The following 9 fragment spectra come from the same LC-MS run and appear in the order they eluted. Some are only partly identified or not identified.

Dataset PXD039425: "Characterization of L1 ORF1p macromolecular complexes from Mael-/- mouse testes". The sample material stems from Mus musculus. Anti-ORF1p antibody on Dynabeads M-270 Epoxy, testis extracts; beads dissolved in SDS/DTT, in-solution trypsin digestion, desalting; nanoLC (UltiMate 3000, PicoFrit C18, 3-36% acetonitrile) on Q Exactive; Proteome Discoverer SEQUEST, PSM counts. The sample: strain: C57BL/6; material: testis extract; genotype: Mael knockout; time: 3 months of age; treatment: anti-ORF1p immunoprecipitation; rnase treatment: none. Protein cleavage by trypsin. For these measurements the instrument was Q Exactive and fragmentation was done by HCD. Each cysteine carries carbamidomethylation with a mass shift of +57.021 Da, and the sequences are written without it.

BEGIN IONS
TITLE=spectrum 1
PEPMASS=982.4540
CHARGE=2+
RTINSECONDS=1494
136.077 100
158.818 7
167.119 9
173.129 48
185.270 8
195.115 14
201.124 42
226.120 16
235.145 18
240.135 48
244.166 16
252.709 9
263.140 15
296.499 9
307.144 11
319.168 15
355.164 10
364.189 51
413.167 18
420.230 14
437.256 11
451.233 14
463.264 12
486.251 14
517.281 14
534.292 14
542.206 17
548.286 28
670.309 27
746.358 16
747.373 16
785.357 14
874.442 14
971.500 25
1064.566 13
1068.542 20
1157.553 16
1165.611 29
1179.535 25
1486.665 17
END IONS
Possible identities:
1. SLYVAEYHSEPAEDEKP (fairly high)
Monoisotopic mass: 1962.8847 Da | Error: +4.5 ppm | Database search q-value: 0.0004
Matched peaks: 244.166 -> y2; 785.357 -> y7; 201.124 -> b2; 364.189 -> b3; 463.264 -> b4; 534.292 -> b5; 1179.535 -> b10; 670.309 -> y6-H2O; 173.129 -> a2; 235.145 -> YV-CO internal; 263.140 -> YV internal; 413.167 -> PAED internal; 136.077 -> imm Y

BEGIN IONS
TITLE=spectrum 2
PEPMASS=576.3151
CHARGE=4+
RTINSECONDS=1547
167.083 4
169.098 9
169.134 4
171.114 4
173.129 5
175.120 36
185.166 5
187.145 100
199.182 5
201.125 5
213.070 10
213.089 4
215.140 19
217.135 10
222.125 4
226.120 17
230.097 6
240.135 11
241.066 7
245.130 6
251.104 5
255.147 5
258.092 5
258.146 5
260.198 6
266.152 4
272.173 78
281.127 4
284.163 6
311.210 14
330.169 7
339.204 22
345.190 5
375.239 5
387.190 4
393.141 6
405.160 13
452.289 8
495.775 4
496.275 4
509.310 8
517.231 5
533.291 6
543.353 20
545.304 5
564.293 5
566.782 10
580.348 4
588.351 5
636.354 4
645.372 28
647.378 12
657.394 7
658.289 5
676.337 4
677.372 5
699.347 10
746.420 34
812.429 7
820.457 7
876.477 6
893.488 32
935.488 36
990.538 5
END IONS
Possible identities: unknown
A peptide near this m/z would explain some peaks: CPFTGNVSIR [z=2] - 175.120 -> y1; 258.092 -> b2; 405.160 -> b3; 645.372 -> y6; 746.420 -> y7; 893.488 -> y8; 990.538 -> y9

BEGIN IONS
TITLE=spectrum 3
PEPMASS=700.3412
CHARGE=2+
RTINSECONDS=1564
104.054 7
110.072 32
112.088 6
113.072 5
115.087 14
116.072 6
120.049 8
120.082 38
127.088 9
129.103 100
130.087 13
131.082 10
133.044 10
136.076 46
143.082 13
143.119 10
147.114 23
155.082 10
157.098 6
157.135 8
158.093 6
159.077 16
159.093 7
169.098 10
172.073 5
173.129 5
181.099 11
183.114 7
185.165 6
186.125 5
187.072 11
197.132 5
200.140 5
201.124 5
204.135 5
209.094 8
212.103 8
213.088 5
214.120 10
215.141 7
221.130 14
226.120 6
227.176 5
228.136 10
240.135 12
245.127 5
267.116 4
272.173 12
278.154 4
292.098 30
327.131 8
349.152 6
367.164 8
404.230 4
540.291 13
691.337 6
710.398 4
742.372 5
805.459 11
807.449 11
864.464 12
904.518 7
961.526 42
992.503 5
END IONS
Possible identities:
1. SGM(ox)FPGPGLGPNPR (fairly high)
Monoisotopic mass: 1398.6714 Da | Error: -2.6 ppm | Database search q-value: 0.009
Matched peaks: 272.173 -> y2; 540.291 -> y5; 710.398 -> y7; 807.449 -> y8; 404.230 -> y8²⁺; 961.526 -> y10; 292.098 -> b3; 158.093 -> y1-NH3; 691.337 -> p-H2O²⁺; 212.103 -> GPG internal; 228.136 -> GLG internal; 104.054 -> imm M; 112.088 -> imm R-NH3; 120.082 -> imm F

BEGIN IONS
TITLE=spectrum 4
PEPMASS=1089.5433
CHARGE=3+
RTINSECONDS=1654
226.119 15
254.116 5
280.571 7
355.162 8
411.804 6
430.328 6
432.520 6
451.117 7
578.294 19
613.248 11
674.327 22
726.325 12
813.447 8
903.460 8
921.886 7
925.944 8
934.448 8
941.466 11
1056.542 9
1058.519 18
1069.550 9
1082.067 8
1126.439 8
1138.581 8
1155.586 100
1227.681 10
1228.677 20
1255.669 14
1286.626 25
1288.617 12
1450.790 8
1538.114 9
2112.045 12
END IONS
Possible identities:
1. VRIEAENEKSVPQEEEIMPPSSLPSNNSR (fairly high)
Monoisotopic mass: 3265.5885 Da | Error: +6.0 ppm | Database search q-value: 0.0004
Matched peaks: 674.327 -> y6; 1058.519 -> y10; 1155.586 -> y11; 578.294 -> y11²⁺; 1286.626 -> y12; 941.466 -> b8; 1069.550 -> b9; 1255.669 -> b11; 934.448 -> b16²⁺; 2112.045 -> b18; 1138.581 -> b10-H2O; 925.944 -> b16-NH3²⁺; 1288.617 -> b23-NH3²⁺; 1227.681 -> a11; 226.119 -> PQ internal; 355.162 -> PQE internal; 613.248 -> PQEEE internal

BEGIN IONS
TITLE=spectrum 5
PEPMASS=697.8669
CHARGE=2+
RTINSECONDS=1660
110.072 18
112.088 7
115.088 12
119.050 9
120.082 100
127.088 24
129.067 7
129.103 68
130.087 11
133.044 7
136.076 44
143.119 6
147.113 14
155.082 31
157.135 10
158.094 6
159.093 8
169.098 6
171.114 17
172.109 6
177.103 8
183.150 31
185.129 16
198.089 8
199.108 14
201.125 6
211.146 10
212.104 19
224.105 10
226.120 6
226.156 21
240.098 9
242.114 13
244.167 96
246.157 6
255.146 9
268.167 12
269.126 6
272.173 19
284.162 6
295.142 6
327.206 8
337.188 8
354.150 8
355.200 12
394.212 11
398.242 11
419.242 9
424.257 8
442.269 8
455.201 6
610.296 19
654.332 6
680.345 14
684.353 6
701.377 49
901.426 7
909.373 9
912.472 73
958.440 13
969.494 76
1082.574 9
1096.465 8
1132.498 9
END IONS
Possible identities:
1. ASGPLGPNPANFPR (fairly high)
Monoisotopic mass: 1393.7102 Da | Error: +6.4 ppm | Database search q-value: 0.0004
Matched peaks: 272.173 -> y2; 419.242 -> y3; 701.377 -> y6; 912.472 -> y8; 969.494 -> y9; 1082.574 -> y10; 158.094 -> y1-NH3; 255.146 -> y2-NH3; 684.353 -> y6-NH3; 198.089 -> b3-H2O; 295.142 -> b4-H2O; 224.105 -> SGP-H2O internal; 242.114 -> SGP internal; 268.167 -> GPL internal; 269.126 -> GPN internal; 355.200 -> SGPL internal; 112.088 -> imm R-NH3; 120.082 -> imm F

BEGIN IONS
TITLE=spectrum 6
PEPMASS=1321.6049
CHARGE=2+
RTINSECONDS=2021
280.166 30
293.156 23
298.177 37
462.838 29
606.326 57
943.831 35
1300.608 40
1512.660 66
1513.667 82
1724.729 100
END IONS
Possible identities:
1. ASFPSILSDPDPDSSNSGFDSSVASR (low)
Matched peaks: 606.326 -> y6; 1512.660 -> y15; 1724.729 -> y17; 280.166 -> PSI-H2O internal; 298.177 -> PSI internal; 1513.667 -> y15 isotope

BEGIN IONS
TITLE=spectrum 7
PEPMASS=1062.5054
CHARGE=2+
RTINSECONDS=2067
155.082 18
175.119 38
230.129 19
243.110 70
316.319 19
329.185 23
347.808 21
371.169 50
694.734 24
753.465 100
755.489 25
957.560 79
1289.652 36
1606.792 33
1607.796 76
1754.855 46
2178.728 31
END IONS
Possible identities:
1. NQQFGPYCGDGFPGPLTIR (fairly high)
Monoisotopic mass: 2122.9895 Da | Error: +3.2 ppm | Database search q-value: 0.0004
Matched peaks: 175.119 -> y1; 753.465 -> y7; 957.560 -> y9; 1289.652 -> y12; 1606.792 -> y15; 243.110 -> b2; 371.169 -> b3; 155.082 -> GP internal

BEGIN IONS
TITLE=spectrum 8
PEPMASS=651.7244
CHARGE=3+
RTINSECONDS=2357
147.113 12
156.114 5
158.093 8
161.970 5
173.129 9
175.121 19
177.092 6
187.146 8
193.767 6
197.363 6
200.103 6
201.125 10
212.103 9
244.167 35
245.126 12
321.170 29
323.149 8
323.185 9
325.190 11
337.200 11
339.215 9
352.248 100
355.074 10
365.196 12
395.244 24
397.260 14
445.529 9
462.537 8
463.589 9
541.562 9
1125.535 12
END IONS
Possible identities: unassigned

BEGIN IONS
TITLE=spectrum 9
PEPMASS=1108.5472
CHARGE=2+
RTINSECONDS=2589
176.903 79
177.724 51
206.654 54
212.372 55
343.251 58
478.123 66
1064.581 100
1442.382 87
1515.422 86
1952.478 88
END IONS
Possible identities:
1. RPMTQM(ox)DFENTKQYVRR (very low)
2. RPM(ox)TQMDFENTKQYVRR (very low)
Matched peaks (first sequence): 1064.581 -> y8